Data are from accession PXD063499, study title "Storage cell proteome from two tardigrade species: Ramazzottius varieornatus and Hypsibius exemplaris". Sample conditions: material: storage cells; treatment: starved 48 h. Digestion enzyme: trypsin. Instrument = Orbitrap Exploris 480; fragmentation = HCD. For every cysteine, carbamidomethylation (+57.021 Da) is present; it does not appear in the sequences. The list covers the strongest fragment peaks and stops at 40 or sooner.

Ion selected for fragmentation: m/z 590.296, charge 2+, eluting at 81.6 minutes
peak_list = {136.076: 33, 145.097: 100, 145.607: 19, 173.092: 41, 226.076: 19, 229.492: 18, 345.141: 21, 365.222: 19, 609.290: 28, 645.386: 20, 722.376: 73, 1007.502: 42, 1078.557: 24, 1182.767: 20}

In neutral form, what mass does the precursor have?
Take the m/z, subtract 1.00728, multiply what remains by 2, and you get 1178.577 Da.

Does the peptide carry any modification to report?
None to report.

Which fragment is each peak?
145.097 a2; 722.376 y6; 1007.502 y9; 173.092 b2; 609.290 y5; 1078.557 y10; 345.141 b4; 365.222 y3

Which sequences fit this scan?
TADGIIDEAFK (probable)

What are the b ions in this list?
b2 and b4.